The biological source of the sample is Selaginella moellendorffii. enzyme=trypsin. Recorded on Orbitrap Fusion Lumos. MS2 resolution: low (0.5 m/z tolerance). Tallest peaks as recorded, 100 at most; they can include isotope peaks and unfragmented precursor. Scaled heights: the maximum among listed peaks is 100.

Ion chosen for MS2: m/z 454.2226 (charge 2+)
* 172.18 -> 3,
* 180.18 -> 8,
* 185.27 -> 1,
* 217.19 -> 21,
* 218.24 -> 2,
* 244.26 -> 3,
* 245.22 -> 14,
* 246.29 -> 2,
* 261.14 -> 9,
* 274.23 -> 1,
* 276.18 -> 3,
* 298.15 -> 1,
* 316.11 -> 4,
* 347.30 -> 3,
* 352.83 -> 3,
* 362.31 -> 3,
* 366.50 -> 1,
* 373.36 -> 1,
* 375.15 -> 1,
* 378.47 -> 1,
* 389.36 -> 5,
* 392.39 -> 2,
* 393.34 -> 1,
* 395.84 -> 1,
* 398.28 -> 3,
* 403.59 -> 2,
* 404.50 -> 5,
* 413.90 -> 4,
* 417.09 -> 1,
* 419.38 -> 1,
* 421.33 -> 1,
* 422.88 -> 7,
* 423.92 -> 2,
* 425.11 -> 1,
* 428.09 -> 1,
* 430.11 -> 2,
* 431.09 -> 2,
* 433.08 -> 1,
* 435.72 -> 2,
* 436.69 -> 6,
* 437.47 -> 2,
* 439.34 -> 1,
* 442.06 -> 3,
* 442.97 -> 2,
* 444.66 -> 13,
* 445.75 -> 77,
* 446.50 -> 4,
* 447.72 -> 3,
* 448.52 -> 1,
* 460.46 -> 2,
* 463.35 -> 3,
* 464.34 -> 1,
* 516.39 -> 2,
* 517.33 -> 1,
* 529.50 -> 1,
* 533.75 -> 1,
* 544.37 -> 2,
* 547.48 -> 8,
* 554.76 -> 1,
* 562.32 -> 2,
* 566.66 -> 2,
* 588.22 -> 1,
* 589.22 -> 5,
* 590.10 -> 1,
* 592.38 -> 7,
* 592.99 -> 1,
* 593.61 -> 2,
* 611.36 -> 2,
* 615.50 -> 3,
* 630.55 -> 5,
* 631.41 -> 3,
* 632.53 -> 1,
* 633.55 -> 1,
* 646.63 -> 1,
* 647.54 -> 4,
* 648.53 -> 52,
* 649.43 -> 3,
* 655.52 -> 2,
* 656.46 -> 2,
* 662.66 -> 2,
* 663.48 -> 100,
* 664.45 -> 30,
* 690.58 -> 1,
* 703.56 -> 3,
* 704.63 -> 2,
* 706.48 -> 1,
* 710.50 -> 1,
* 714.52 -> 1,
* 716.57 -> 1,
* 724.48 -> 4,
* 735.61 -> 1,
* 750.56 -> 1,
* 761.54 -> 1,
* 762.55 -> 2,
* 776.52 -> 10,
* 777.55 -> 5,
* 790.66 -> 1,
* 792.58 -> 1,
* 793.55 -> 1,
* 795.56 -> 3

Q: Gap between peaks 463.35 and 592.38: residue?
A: For a gap of 129.03, the match is glutamate (E), with residue mass 129.04.

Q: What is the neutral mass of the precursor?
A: The calculation (m/z − 1.00728) × 2 returns 906.431 Da.

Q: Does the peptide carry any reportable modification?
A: Negative.

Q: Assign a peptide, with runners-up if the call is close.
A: MIAEAMNK (high)

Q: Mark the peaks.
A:
  217.19 a2
  244.26 y2-NH3
  245.22 b2
  261.14 y2
  463.35 y4
  464.34 y4 iso1
  592.38 y5
  647.54 b6
  663.48 y6
  664.45 y6 iso1
  776.52 y7
  777.55 y7 iso1